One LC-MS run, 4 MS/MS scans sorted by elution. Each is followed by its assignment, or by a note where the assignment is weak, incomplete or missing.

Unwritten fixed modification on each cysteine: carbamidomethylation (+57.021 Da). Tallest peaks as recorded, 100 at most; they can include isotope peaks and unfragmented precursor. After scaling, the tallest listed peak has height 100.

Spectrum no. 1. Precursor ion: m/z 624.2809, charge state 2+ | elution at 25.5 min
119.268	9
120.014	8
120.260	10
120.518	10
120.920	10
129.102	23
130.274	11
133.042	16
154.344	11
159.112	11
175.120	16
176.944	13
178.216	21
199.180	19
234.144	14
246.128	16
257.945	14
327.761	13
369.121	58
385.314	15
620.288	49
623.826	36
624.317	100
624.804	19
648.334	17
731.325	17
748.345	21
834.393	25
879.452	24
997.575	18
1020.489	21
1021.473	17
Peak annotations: y2 (234.144); y6 (620.288); y7 (748.345); y9 (1021.473); y1-H2O (129.102); y7-NH3 (731.325); b3-H2O (369.121); Imm-C(cam) (133.042)
Possible identities:
#1 EPCLQGEAESK: strong, 90%

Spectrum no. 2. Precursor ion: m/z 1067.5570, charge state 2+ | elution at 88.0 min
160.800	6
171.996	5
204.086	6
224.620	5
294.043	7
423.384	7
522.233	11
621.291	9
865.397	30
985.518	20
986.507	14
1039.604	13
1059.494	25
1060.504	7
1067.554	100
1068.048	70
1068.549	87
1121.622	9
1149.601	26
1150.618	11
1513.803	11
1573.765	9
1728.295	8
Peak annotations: y5 (522.233); y6 (621.291); y10 (985.518); b10 (1149.601); b14 (1513.803); parent^2+ (1067.554); parent^2+ iso1 (1068.048); parent^2+ iso2 (1068.549)
Possible identities:
#1 ARPYLFSNSLPPAVVGCASK: weak, 60%
#2 something else: weak, 40%

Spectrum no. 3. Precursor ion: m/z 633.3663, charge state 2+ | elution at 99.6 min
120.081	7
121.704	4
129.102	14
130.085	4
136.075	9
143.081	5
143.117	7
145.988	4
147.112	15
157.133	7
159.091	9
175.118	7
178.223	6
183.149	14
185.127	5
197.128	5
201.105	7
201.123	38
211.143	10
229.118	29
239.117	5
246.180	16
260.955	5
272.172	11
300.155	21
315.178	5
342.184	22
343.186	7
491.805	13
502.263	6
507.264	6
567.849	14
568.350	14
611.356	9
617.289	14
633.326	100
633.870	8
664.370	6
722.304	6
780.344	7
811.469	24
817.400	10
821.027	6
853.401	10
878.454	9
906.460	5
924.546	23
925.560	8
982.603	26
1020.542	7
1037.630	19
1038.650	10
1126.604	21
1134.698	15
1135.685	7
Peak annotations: y1 (147.112); y2 (246.180); y5 (611.356); y7 (811.469); y8 (924.546); y9 (1037.630); y10 (1134.698); y10^2+ (567.849); b3 (342.184); b9 (1020.542); y1-H2O (129.102); y1-NH3 (130.085); a2 (201.105); b3 iso1 (343.186); y10^2+ iso1 (568.350)
Possible identities:
#1 MPLLSLHLDVK: very strong, 99%

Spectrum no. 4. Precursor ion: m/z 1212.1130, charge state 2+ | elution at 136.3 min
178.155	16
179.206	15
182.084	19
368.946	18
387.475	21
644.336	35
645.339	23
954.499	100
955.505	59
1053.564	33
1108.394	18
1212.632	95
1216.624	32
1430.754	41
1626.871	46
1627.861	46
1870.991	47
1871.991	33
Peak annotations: y6 (644.336); y9 (954.499); y10 (1053.564); y11 (1216.624); y13 (1430.754); y15 (1626.871); y17 (1870.991); y6 iso1 (645.339); y9 iso1 (955.505); y15 iso1 (1627.861); y17 iso1 (1871.991)
Possible identities:
#1 SSSQYPFPVTLYVPNVPEGSVR: strong, 90%

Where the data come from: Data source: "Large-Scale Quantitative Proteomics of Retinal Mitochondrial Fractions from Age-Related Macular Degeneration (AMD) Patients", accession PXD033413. Organism(s): Homo sapiens. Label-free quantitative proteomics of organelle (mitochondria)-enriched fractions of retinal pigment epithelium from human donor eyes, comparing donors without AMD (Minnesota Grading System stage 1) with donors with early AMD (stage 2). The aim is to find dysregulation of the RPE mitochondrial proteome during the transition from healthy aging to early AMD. Sample conditions: material: retinal pigment epithelium, organelle-enriched fraction; clinical group: early AMD (Minnesota Grading System stage 2). The proteins underwent trypsin digestion. Tandem mass spectra were obtained on Orbitrap Fusion Lumos.